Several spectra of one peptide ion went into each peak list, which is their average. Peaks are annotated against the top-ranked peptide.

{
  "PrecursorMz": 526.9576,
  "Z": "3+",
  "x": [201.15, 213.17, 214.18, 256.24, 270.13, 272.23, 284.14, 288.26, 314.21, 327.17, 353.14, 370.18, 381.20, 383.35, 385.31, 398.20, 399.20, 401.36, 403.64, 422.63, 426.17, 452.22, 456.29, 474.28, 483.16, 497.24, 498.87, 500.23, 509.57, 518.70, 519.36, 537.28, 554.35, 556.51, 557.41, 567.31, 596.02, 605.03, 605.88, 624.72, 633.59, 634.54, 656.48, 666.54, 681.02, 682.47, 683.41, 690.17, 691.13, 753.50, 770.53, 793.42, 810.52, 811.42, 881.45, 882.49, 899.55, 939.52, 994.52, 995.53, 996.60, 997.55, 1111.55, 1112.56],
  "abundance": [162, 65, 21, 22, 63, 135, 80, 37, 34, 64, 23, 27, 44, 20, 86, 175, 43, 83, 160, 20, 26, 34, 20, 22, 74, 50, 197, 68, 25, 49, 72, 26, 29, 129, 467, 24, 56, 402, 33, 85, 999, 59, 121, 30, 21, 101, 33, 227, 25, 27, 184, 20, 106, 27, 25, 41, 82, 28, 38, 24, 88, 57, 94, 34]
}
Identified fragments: 201.15 is b_2, 272.23 is y_2, 314.21 is b_3, 385.31 is b_8++, 403.64 is y_10+++, 498.87 is y_8++, 519.36 is y_4, 556.51 is y_9++, 605.03 is y_10++, 633.59 is y_11++, 682.47 is y_5, 683.41 is y_5 isotope, 690.17 is y_12++, 810.52 is y_6, 811.42 is y_6 isotope, 939.52 is y_7, 996.60 is y_8, 997.55 is y_8 isotope, 1111.55 is y_9, 1112.56 is y_9 isotope
Putative IDs: {"SLIGPDGEQYKL[Label:13C(6)]PR": "99%"}
Modified residues: a heavy SILAC label on L12; Matched intensity: 55%; Order not fixed by the main ion series: S1-L2, K11-L12, P13-R14

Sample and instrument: The origin of the sample is Escherichia coli. Note that fragmentation was by HCD. Low-resolution MS/MS; allow 0.5 m/z on fragment masses.